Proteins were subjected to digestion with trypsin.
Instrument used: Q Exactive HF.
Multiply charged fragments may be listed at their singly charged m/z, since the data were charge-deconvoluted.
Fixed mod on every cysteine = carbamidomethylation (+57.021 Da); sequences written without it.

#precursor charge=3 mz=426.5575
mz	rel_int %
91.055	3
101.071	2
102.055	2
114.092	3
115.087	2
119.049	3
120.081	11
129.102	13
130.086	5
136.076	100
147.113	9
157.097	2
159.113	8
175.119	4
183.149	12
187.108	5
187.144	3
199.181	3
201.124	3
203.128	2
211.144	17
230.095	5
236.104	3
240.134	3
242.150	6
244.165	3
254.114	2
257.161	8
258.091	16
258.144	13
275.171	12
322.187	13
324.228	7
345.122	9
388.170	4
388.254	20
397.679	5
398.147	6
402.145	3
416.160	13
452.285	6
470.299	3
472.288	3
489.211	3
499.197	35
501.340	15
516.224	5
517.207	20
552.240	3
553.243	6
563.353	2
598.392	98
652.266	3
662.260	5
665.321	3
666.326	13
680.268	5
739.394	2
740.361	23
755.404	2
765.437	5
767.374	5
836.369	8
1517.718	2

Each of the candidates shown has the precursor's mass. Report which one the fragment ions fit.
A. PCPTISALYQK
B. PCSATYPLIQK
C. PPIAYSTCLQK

PCSATYPLIQK, choice B. The number of matched b and y ions is 3 for A, 10 for B and 3 for C.

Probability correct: 99%
Ion assignments: y1 (147.113); y2 (275.171); y3 (388.254); y4 (501.340); y5 (598.392); b2 (258.091); b3 (345.122); b4 (416.160); b5 (517.207); b6 (680.268); y1-H2O (129.102); y1-NH3 (130.086); y2-H2O (257.161); y2-NH3 (258.144); b4-H2O (398.147); b5-H2O (499.197); b6-H2O (662.260); a2 (230.095); a5 (489.211); int. PL-CO (183.149); int. PL (211.144); int. IQ (242.150); int. PLI (324.228); int. PLIQ (452.285); Q immonium (101.071); Y immonium (136.076)